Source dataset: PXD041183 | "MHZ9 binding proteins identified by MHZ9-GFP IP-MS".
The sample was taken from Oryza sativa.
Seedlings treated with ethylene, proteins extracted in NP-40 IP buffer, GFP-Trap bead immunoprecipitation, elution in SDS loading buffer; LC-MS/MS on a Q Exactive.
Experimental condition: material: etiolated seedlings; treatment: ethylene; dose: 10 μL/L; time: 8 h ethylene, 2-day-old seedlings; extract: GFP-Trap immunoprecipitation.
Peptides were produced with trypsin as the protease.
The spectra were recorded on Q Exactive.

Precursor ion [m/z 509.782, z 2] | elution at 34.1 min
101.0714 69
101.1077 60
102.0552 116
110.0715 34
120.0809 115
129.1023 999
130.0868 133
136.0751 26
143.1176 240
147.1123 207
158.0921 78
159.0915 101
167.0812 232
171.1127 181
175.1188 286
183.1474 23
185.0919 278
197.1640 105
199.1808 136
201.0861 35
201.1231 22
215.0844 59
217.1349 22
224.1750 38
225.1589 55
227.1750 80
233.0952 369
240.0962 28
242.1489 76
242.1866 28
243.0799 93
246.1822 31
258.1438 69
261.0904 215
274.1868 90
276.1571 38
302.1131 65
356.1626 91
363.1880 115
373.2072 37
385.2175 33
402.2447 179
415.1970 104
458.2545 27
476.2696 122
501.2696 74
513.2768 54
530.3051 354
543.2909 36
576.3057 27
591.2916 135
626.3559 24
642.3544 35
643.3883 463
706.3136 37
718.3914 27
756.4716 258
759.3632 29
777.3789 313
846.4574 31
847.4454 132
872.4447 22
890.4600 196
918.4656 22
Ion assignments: a1 at 101.1077 | imm(E) at 102.0552 | y1-18 at 129.1023 | y1-17 at 130.0868 | y1 at 147.1123 | imm(W) at 159.0915 | b2-18 at 224.1750 | b2-17 at 225.1589 | b2 at 242.1866 | y2-18 at 258.1438 | y2 at 276.1571 | y3 at 363.1880 | internal LWD at 415.1970 | y4-18 at 458.2545 | y4 at 476.2696 | precursor-17^2+ at 501.2696 | b4 at 543.2909 | y5 at 591.2916 | y6-18 at 759.3632 | y6 at 777.3789 | b7 at 872.4447 | y7 at 890.4600
Candidates:
- KLWDLSEK	very high
Modified residues: none
Formula: C47H75N11O14
Calculated mass: 1017.5495 Da
Protein match: Protochlorophyllide reductase A, chloroplastic (PORA, Q7XKF3)
Protein's organism: Oryza sativa
Neutral mass: 1017.549 Da
Order not fixed by the main ion series: none